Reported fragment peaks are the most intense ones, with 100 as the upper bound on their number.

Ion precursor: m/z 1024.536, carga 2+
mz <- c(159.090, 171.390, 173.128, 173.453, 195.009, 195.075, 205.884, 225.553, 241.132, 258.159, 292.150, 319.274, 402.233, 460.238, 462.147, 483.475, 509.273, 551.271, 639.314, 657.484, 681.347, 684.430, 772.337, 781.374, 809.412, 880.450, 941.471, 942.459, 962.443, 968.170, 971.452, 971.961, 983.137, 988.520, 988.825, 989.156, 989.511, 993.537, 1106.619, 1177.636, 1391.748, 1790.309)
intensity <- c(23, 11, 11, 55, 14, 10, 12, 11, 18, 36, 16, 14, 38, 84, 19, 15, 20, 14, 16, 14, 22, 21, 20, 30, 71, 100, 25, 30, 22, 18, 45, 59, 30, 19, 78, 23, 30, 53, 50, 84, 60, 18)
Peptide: AGLDGGSVDVALIAGATAYQAK
Probability: 90%
Other candidates: none
Monoisotopic mass: 2047.0586 Da; Share of listed intensity explained: 39%; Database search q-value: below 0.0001; Organism: Enterocloster citroniae; Order not shown by the fragments: A1-V8, G15-A16, T17-A18, Y19-K22
Fragment matches:
509.27  y4
639.31  b8-H2O
681.35  y6
772.34  b9
809.41  y8
880.45  y9
942.46  b11
993.54  y10
1106.62  y11
1177.64  y12
1391.75  y14

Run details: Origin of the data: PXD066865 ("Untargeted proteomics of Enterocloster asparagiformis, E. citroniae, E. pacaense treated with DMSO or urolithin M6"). Conditions of this sample: material: cell lysate; treatment: vehicle (DMSO); time: 4 h. Protein cleavage by trypsin. Which instrument? Orbitrap Fusion.